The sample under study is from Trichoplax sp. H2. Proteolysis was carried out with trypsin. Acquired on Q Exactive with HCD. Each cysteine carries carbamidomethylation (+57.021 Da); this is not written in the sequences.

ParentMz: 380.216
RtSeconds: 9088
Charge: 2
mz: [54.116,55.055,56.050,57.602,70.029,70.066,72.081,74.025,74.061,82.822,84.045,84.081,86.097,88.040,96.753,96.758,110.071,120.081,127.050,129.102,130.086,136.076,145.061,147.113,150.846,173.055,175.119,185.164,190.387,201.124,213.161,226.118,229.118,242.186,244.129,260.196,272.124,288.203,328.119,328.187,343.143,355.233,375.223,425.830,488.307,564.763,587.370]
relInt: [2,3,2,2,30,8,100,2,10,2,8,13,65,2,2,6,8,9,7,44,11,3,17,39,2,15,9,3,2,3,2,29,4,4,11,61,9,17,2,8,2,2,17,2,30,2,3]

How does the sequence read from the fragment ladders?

The precursor sits at m/z 380.216 with charge 2+, so the neutral mass is 758.417 Da.

Here is the y series, read from the C-terminus and starting from water plus a proton (19.018):
y1 147.113: +128.095 = K
y2 260.196: +113.083 = L/I
y3 375.223: +115.027 = D
y4 488.307: +113.084 = L/I
y5 587.370: +99.063 = V
Gap from the last y ion to MH+: 172.05 = a gap, perhaps D + G

b ions, from the N-terminus, starting at a proton (1.007):
b2 173.055: +172.048 = a gap, perhaps D + G
b3 272.124: +99.069 = V

What the steps support is {172.048}VLDLK; they leave the rest open. Read L as L or I.

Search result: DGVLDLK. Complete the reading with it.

DG weighs 172.048, for the gap of 172.048.
Calculated mass 758.417 Da; observed 758.417 Da.

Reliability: 0.99
Matched peaks:
* 72.081 = V immonium
* 84.081 = K-NH3 immonium
* 86.097 = L/I immonium
* 88.040 = a1
* 129.102 = y1-H2O
* 130.086 = y1-NH3
* 145.061 = a2
* 147.113 = y1
* 173.055 = b2
* 185.164 = internal-VL-CO
* 201.124 = internal-LD-CO
* 213.161 = internal-VL
* 229.118 = internal-LD
* 242.186 = y2-H2O
* 244.129 = a3
* 260.196 = y2
* 272.124 = b3
* 328.187 = internal-VLD
* 375.223 = y3
* 488.307 = y4
* 587.370 = y5